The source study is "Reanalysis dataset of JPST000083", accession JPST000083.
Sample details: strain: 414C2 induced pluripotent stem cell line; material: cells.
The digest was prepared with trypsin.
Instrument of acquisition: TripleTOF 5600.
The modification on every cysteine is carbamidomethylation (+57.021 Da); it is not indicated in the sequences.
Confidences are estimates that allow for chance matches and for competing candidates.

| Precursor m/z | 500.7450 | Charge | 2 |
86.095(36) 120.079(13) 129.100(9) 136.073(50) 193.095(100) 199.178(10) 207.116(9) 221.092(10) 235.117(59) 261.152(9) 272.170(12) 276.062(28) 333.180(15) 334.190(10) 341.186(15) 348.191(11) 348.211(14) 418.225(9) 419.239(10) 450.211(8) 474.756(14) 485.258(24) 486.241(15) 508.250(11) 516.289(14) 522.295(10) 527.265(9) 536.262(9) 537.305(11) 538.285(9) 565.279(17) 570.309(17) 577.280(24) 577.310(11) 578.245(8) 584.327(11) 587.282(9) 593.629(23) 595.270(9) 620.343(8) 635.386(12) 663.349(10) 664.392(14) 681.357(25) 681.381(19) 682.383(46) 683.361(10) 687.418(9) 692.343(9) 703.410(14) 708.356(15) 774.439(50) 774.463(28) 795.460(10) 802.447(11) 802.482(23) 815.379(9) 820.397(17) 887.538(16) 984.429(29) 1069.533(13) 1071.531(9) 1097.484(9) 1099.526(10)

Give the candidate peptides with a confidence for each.
- HPDGGLYNK - 90%

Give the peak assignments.
86.095 → imm L/I
136.073 → imm Y
235.117 → b2
261.152 → y2
537.305 → y4
577.280 → b6

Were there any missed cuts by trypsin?
The peptide contains none.